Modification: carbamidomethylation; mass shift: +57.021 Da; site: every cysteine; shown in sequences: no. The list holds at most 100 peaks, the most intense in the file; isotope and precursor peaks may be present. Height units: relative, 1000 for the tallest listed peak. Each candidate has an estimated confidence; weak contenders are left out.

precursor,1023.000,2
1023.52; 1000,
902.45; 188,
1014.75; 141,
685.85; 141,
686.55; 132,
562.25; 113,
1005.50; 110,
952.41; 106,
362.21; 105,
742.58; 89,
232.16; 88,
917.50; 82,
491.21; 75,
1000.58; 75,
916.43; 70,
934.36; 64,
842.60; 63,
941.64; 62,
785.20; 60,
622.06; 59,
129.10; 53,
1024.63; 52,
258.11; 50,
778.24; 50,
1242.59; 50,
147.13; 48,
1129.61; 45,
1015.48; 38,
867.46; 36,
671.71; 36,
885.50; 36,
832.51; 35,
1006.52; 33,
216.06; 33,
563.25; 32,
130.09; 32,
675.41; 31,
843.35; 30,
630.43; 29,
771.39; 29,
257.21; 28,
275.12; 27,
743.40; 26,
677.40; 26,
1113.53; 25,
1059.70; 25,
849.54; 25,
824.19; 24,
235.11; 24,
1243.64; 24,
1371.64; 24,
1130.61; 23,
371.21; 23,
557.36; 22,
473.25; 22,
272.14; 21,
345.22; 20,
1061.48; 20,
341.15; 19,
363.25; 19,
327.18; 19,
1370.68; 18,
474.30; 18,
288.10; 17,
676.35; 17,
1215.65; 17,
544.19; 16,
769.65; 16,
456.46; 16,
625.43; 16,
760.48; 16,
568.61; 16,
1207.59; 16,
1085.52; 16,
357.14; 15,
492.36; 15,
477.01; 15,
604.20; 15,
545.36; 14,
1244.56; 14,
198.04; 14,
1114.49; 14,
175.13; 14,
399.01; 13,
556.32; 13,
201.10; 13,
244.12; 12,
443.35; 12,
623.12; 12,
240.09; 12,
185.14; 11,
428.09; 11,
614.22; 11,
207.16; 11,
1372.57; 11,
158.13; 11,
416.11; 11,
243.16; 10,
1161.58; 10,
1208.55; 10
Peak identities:
m/z 147.13: y1 +K
m/z 275.12: y2 +Q
m/z 362.21: y3 +S
m/z 491.21: y4 +E
m/z 562.25: y5 +A
m/z 675.41: y6 +I
m/z 785.20: y13^2
m/z 849.54: y14^2 +E
m/z 941.64: y16^2 +AI
m/z 235.11: b2 +YA
m/z 614.22: b5 +IEH
m/z 885.50: b7 +RD
m/z 1113.53: b9 +EV
m/z 1242.59: b10 +E
m/z 622.06: b10^2
m/z 1370.68: b11 +Q
m/z 685.85: b11^2
m/z 742.58: b12^2 +I
m/z 842.60: b14^2 +AE
m/z 129.10: y1-H2O
m/z 257.21: y2-H2O
m/z 258.11: y2-NH3
m/z 345.22: y3-NH3
m/z 473.25: y4-H2O
m/z 867.46: b7-H2O
m/z 207.16: a2
m/z 1085.52: a9
m/z 363.25: y3 iso1
m/z 492.36: y4 iso1
m/z 563.25: y5 iso1
m/z 676.35: y6 iso1
m/z 1114.49: b9 iso1
m/z 1243.64: b10 iso1
Best candidate: YAIEHRDEVEQIAESQK, 0.99
Chemical formula: C87H137N25O32
Theoretical neutral mass: 2043.9861 Da
Share of listed intensity explained: 31%
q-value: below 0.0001
Residues whose order the peaks leave open: R6-D7, E8-V9

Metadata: Source organism: Mycolicibacterium smegmatis. Conditions of this sample: material: whole cells; medium: Middlebrook 7H9; time: mid-exponential phase (OD600 0.8); genotype: nagA deletion mutant. Enzyme: trypsin. The peptides were measured on Orbitrap Fusion. MS2 resolution: low (0.5 m/z tolerance).